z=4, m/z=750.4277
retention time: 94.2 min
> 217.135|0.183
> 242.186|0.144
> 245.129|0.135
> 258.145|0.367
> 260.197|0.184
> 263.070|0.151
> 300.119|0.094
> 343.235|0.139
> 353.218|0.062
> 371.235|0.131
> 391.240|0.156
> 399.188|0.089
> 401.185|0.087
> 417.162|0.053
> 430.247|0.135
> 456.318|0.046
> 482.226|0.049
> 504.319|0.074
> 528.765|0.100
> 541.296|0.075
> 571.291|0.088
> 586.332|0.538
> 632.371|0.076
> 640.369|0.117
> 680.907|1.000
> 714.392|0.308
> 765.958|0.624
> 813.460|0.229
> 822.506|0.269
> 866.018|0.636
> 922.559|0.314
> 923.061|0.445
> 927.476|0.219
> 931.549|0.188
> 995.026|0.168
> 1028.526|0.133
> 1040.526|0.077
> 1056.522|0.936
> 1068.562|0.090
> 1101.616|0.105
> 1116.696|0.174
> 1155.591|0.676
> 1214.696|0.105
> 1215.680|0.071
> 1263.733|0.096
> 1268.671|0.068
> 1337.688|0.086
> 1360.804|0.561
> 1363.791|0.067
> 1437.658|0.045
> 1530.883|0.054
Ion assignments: {"260.197": "y2", "391.240": "y3", "504.319": "y4", "931.549": "y8", "1116.696": "y10", "1263.733": "y11", "632.371": "y11(2+)", "1360.804": "y12", "680.907": "y12(2+)", "1530.883": "y14", "765.958": "y14(2+)", "822.506": "y15(2+)", "866.018": "y16(2+)", "922.559": "y17(2+)", "242.186": "b2", "541.296": "b5", "640.369": "b6", "927.476": "b9", "1056.522": "b10", "528.765": "b10(2+)", "1155.591": "b11", "1268.671": "b12", "1337.688": "b13-H2O", "1028.526": "a10", "217.135": "int(PF-CO)", "245.129": "int(PF)", "258.145": "int(SLG)", "300.119": "int(PSD)", "399.188": "int(PSDV)", "417.162": "int(TEGE)", "430.247": "int(PFGK)", "923.061": "y17(2+) 13C"}
Possible peptides:
  KLPSDVTEGEVISLGLPFGKVTNLLMLK, probability 0.99
Modified residues: none | Formula: C137H232N32O40S | Theoretical neutral mass: 2997.6824 Da | Backbone bonds with an ion: 16 of 27 | Neutral mass: 2997.682 Da | Order not fixed by the main ion series: K1-L2, P3-D5, T7-G9, G15-L16, G19-K20, V21-L24, L27-K28

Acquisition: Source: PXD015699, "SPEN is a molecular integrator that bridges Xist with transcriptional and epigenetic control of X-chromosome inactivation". The sample is from Mus musculus. Digestion: trypsin. Precursors were fragmented using HCD; instrument: Q Exactive HF-X.